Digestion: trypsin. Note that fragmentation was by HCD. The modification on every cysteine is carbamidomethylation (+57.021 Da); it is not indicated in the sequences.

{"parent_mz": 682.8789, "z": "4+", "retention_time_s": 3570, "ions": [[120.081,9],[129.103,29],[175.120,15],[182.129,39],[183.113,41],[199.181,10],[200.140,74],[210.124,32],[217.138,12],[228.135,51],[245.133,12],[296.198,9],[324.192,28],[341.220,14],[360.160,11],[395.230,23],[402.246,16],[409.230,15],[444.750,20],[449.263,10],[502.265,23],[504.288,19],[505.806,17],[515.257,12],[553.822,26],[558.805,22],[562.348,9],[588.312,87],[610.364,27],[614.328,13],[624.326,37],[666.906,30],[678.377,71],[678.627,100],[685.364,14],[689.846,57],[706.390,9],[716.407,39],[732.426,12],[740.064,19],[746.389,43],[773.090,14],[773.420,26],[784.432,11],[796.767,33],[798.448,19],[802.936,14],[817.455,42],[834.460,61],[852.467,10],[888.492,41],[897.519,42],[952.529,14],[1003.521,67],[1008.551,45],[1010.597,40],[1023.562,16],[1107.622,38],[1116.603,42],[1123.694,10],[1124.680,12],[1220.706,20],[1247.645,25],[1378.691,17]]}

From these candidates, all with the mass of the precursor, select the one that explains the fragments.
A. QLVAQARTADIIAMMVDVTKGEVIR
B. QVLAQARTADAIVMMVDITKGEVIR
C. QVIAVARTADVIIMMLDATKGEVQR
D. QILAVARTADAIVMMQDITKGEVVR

C - QVIAVARTADVIIMMLDATKGEVQR. In terms of matched b and y ions, the counts are 4 for A, 6 for B, 25 for C and 1 for D.

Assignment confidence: 0.99
Annotated peaks:
175.120 → y1+
200.140 → a2+
210.124 → b2-H2O+
217.138 → int IM-CO
228.135 → b2+
245.133 → int IM
324.192 → b3-NH3+
341.220 → b3+
360.160 → int MLD
395.230 → b4-NH3+
402.246 → y3+
409.230 → y7++
444.750 → y8++
502.265 → y9++
504.288 → b10-H2O++
553.822 → b11-H2O++
558.805 → y10++
588.312 → y5+
610.364 → b12-H2O++
624.326 → y11++
666.906 → b13-H2O++
678.377 → parent-H2O++++
678.627 → parent-NH3++++
689.846 → y12++
716.407 → y6+
732.426 → b14-H2O++
740.064 → y20+++
746.389 → y13++
773.090 → y21+++
773.420 → y21+++ iso1
796.767 → y22+++
802.936 → y14++
817.455 → y7+
834.460 → y23+++
852.467 → y15++
888.492 → y8+
1003.521 → y9+
1008.551 → b10-NH3+
1107.622 → b11-NH3+
1116.603 → y10+
1220.706 → b12-NH3+
1247.645 → y11+
1378.691 → y12+